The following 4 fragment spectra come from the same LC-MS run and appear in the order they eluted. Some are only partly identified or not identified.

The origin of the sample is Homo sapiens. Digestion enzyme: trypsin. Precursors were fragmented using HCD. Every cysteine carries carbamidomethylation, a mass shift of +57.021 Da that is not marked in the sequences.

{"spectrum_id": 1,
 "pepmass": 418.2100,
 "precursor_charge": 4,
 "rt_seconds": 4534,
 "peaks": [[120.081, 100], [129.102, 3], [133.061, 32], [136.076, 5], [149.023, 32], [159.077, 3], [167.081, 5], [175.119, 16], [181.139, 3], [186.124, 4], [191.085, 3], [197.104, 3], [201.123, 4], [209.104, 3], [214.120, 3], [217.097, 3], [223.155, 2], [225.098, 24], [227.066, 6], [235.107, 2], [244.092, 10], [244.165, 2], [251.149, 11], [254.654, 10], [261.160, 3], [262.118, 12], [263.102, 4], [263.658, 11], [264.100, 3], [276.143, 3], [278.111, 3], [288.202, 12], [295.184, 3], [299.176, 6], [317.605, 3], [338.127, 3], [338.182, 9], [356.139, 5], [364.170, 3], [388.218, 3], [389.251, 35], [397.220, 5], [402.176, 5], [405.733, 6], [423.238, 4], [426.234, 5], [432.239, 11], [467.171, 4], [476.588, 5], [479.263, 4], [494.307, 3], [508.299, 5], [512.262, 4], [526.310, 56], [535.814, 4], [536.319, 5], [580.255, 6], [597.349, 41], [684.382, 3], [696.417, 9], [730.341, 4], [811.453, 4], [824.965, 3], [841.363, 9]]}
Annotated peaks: 120.081 (imm F) | 175.119 (y1) | 186.124 (y3-H2O^2) | 197.104 (internal-SH-CO) | 209.104 (internal-AH) | 214.120 (internal-NV) | 223.155 (internal-HL-CO) | 225.098 (internal-SH) | 227.066 (b2-NH3) | 244.092 (b2) | 251.149 (internal-HL) | 254.654 (y4-H2O^2) | 261.160 (internal-LF) | 262.118 (internal-FN) | 263.658 (y4^2) | 288.202 (y2) | 299.176 (y5^2) | 338.127 (internal-MSH-H2O) | 338.182 (internal-SHL) | 356.139 (internal-MSH) | 389.251 (y3) | 397.220 (y7-NH3^2) | 405.733 (y7^2) | 423.238 (internal-AHTL) | 432.239 (y11^3) | 479.263 (y8^2) | 508.299 (y4-H2O) | 512.262 (internal-HLFN) | 526.310 (y4) | 535.814 (y9^2) | 536.319 (y9^2 13C) | 597.349 (y5) | 696.417 (y6) | 841.363 (b7-H2O)
Suggested sequence: DQMSHLFNVAHTLR at M+1 (75%); alternatively DQ(+0.98)MSHLFNVAHTLR (10%); alternatively DQMSHLFN(+0.98)VAHTLR (5%)

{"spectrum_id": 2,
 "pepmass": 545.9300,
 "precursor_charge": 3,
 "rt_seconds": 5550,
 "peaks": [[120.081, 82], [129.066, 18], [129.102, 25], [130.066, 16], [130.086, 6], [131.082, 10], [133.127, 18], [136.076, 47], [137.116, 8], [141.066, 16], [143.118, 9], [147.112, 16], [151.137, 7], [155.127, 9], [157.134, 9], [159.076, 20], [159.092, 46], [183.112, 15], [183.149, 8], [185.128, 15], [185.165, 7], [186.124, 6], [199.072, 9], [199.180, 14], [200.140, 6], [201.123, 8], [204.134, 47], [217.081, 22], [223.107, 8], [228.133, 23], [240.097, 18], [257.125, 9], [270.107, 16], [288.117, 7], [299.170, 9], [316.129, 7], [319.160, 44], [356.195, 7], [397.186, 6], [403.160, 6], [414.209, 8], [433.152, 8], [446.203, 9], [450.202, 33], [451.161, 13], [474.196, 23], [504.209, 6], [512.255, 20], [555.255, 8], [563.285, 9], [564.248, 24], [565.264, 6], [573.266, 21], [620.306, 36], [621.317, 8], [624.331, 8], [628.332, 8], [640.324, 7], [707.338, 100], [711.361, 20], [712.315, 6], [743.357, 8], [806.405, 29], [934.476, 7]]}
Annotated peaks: 129.102 (y1-H2O) | 130.086 (y1-NH3) | 131.082 (a2) | 141.066 (b2-H2O) | 147.112 (y1) | 159.076 (b2) | 159.092 (imm W) | 186.124 (y2-H2O) | 199.072 (internal-SE-H2O) | 200.140 (internal-QV-CO) | 204.134 (y2) | 217.081 (internal-SE) | 228.133 (internal-QV) | 270.107 (b3-H2O) | 288.117 (b3) | 316.129 (internal-EW) | 319.160 (y3) | 403.160 (internal-SEW) | 446.203 (a4) | 450.202 (y4) | 474.196 (b4) | 555.255 (b5-H2O) | 563.285 (y5) | 573.266 (b5) | 620.306 (y6) | 707.338 (y7) | 806.405 (y8)
Suggested sequence: ASEWVQ(+0.98)QVSGLMDGK (55%); alternatively ASEWVQQ(+0.98)VSGLMDGK (25%); alternatively ASEWVQQVSGLMDGK at M+1 (15%)

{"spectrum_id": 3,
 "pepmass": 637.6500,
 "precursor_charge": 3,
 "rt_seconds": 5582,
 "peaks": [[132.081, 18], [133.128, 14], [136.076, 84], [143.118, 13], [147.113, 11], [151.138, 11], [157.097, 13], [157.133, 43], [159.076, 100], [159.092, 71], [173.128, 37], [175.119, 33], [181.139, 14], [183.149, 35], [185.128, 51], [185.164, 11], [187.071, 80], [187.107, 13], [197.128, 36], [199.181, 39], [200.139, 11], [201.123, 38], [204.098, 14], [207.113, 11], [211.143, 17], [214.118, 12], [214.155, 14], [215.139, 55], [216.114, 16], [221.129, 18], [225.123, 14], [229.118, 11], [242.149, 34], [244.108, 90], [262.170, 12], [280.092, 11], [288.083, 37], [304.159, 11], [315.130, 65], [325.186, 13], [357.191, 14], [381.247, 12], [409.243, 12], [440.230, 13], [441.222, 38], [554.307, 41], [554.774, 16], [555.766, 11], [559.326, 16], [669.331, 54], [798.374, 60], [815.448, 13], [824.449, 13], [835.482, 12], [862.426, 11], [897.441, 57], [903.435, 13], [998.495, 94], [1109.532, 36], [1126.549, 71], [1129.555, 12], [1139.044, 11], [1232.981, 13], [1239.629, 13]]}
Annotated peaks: 159.076 (a2) | 159.092 (imm W) | 173.128 (internal-TV-CO) | 175.119 (y1) | 187.071 (b2) | 201.123 (internal-TV) | 214.155 (internal-QI-CO) | 216.114 (internal-GW-CO) | 229.118 (internal-VE) | 242.149 (internal-QI) | 244.108 (internal-GW) | 304.159 (y2) | 315.130 (b3) | 357.191 (internal-IGW) | 441.222 (y3) | 554.307 (y4) | 554.774 (y9-H2O^2) | 669.331 (y5) | 798.374 (y6) | 897.441 (y7) | 998.495 (y8) | 1109.532 (y9-NH3) | 1126.549 (y9) | 1239.629 (y10)
Suggested sequence: DAQIGWIQTVEDLHER at M+1 (90%)

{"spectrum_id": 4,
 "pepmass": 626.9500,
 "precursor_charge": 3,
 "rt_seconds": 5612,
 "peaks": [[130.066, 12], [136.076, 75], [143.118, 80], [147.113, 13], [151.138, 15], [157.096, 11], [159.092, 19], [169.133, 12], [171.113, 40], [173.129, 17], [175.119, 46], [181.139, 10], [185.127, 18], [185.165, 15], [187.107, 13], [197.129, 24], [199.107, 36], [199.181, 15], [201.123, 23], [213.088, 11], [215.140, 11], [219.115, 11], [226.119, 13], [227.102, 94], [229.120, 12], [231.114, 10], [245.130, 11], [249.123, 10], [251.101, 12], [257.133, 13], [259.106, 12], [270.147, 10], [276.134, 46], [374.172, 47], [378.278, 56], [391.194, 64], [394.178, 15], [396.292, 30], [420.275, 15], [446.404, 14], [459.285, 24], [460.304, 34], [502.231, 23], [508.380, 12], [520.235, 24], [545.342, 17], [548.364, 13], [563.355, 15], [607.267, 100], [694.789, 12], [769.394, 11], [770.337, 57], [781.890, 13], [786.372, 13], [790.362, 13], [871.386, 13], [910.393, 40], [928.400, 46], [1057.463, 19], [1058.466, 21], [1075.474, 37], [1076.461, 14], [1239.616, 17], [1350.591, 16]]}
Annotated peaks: 136.076 (imm Y) | 143.118 (a2) | 171.113 (b2) | 175.119 (y1) | 199.107 (internal-PE-CO) | 227.102 (internal-PE) | 245.130 (internal-LM) | 251.101 (internal-YS) | 276.134 (internal-FQ) | 374.172 (y3-NH3) | 391.194 (y3) | 502.231 (y4-H2O) | 520.235 (y4) | 607.267 (y5) | 770.337 (y6) | 871.386 (y7) | 910.393 (y8-H2O) | 928.400 (y8) | 1057.463 (y9-H2O) | 1058.466 (y9-H2O 13C) | 1075.474 (y9) | 1350.591 (y11)
Suggested sequence: GLMPEFQFGTYSESER at M+1 (85%)